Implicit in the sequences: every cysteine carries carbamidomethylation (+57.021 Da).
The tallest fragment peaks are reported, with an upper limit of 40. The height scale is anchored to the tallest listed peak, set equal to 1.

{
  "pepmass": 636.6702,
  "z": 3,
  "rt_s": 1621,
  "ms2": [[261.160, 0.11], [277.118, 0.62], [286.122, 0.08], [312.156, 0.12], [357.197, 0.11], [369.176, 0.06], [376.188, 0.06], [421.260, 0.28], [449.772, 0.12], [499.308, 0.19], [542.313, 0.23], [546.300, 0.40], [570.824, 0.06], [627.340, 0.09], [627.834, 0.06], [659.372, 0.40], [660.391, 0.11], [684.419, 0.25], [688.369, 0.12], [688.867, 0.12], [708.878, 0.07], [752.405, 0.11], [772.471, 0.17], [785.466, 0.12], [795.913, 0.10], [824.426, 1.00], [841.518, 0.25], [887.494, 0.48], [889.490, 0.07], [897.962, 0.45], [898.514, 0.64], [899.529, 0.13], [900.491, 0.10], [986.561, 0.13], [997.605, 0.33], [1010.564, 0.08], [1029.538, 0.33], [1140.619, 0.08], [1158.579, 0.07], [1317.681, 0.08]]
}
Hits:
1. IFGSQTGRPALEAYIER [high, 90%]
Calculated mass: 1906.9901 Da
Mass error: -0.7 ppm
Matched intensity: 24%
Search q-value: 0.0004
Species: Myxococcus xanthus
Neutral mass: 1906.989 Da
Order taken from the database: T6-R17
Labelled peaks: 824.43 is y15^2+; 897.96 is y16^2+; 688.87 is y12^2+ 13C; 688.37 is y12^2+; 261.16 is b2; 752.41 is y13^2+; 795.91 is y14^2+

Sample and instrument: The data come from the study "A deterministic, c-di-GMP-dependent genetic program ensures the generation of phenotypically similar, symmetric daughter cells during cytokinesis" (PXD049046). Sample species: Myxococcus xanthus. Cells with biotin 100 µM and cephalexin 35 µg/ml for 4 h; RIPA lysis, streptavidin bead enrichment, on-bead trypsin digest, C18 desalting; nanoLC C18 40 min gradient, Orbitrap Exploris 480, data-dependent acquisition. The sample: material: cells; treatment: biotin 100 µM and cephalexin 35 µg/ml; time: 4 h; medium: 1% CTT liquid medium; extract: streptavidin enrichment of biotinylated proteins, on-bead tryptic digest. Protease for the digest: trypsin. Instrument: Orbitrap Exploris 480; fragmentation: HCD.